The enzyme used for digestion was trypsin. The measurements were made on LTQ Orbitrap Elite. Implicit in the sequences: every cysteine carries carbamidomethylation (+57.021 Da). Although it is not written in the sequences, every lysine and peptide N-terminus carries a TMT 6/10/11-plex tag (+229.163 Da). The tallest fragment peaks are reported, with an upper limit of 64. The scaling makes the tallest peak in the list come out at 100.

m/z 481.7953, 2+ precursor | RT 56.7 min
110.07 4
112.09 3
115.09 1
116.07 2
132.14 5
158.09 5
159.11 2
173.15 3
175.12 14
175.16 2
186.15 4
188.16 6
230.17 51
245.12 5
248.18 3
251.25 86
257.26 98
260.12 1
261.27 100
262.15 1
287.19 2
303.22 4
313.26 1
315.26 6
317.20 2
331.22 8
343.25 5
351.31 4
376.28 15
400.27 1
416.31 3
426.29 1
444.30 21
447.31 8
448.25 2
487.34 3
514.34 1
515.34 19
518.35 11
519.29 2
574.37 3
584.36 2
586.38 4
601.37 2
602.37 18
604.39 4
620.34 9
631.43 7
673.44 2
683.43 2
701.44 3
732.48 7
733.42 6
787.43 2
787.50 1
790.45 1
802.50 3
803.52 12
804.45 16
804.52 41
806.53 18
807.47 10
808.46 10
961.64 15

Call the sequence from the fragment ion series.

The precursor at m/z 481.7953, charge 2+, has a neutral mass of 961.576 Da.

Beginning at water plus a proton (19.018), read the y ions from the C-terminus:
y1 175.12: +156.10 = R
y2 262.15: +87.03 = S
y4 448.25: +186.10 = possibly S + V (order not shown)
y5 519.29: +71.04 = A
y6 620.34: +101.05 = T
From the last y ion to the whole peptide (MH+): 342.24 = L/I with the terminal +229.16

b ions: N-terminus first, starting mass one proton (1.007):
b1 343.25: +342.24 = L/I with the terminal +229.16
b2 444.30: +101.05 = T
b3 515.34: +71.04 = A
b4 602.37: +87.03 = S
b5 701.44: +99.07 = V
MH+ less water exceeds the last b ion by 243.13, corresponding to possibly R + S (order not shown)

The peptide assignment is LTASVSR, for which the calculated mass is 961.576 Da. The steps do not tell L from I, so the letters chosen there are not shown by the ladders.

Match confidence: 99%
Identified fragments:
* 112.09 = immonium R-NH3
* 158.09 = y(1)-NH3+
* 175.12 = y(1)+
* 230.17 = whole tag
* 245.12 = y(2)-NH3+
* 262.15 = y(2)+
* 315.26 = a(1)+
* 343.25 = b(1)+
* 416.31 = a(2)+
* 426.29 = b(2)-H2O+
* 444.30 = b(2)+
* 448.25 = y(4)+
* 487.34 = a(3)+
* 515.34 = b(3)+
* 519.29 = y(5)+
* 574.37 = a(4)+
* 584.36 = b(4)-H2O+
* 602.37 = b(4)+
* 620.34 = y(6)+
* 673.44 = a(5)+
* 683.43 = b(5)-H2O+
* 701.44 = b(5)+